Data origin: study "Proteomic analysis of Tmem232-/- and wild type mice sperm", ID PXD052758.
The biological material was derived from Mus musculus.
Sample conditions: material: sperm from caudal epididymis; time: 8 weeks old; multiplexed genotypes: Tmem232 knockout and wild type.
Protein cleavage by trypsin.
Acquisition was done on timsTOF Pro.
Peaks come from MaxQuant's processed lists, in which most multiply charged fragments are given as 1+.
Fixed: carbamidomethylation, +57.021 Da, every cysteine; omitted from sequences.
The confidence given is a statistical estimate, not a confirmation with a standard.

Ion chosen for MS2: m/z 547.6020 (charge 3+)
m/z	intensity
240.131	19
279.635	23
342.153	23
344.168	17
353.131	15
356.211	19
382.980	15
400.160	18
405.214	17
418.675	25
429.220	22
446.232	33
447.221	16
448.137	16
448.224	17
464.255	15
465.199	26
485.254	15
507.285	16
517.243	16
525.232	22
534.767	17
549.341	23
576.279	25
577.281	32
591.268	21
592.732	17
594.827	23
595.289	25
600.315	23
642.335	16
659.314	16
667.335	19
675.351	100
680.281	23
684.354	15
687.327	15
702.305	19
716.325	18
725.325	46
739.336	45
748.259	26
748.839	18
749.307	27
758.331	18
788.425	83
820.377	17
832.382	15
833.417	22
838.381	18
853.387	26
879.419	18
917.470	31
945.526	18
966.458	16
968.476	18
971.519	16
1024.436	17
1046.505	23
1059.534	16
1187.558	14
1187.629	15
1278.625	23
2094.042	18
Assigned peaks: y4-H2O++ = 279.635; b7-NH3++ = 418.675; b4-H2O = 446.232; b4-NH3 = 447.221; b4 = 464.255; y4 = 576.279; b5-H2O = 577.281; b5 = 595.289; y5 = 675.351; b12-NH3++ = 739.336; y6 = 788.425; b7 = 853.387; y7 = 917.470; b8 = 966.458; y8 = 1046.505; y10 = 1278.625
Possible identities: {"KFSTMEELVEHYK": "99%"}
PTMs: none | Calculated mass: 1639.7916 Da | Mass error: -4.5 ppm | Observed mass: 1639.784 Da